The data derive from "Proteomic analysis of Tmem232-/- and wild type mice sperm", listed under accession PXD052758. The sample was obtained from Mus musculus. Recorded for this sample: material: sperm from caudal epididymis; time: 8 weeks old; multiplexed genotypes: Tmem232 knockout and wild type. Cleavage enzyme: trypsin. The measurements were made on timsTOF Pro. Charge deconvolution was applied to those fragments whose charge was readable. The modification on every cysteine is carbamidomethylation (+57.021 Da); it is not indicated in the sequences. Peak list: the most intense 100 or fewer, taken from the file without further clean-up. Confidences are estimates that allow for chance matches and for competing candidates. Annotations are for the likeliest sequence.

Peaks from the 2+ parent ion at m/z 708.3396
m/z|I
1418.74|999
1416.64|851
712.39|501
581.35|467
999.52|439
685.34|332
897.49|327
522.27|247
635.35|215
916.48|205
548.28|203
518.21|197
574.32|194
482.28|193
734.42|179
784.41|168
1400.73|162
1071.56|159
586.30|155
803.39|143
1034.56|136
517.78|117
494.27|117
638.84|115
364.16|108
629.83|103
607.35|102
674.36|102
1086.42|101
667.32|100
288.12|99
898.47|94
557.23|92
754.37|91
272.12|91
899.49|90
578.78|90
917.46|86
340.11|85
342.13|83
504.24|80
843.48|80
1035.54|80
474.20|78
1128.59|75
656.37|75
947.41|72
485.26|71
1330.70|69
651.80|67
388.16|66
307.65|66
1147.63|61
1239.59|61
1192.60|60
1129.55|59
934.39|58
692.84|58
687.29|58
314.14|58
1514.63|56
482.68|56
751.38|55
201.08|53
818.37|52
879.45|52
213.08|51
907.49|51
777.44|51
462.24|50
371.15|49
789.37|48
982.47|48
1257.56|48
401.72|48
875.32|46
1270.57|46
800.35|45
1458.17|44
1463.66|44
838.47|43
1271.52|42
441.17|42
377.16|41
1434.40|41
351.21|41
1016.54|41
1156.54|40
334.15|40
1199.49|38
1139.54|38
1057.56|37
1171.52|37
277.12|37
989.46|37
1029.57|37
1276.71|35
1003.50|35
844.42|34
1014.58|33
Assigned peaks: y6 at 712.39, y5 at 581.35, y8 at 999.52, b5 at 518.21, y4 at 482.28, b3 at 288.12, y7 at 898.47, y10-H2O at 1239.59, b8 at 934.39
Putative IDs:
1) SAEETWMVIHGR: 99%
Calculated monoisotopic mass: 1414.6663 Da
Source protein: Cytochrome b5 type B (Cyb5b, Q9CQX2)
Organism: Mus musculus
Measured neutral mass: 1414.665 Da
Residues whose order the peaks leave open: S1-E3, I9-R12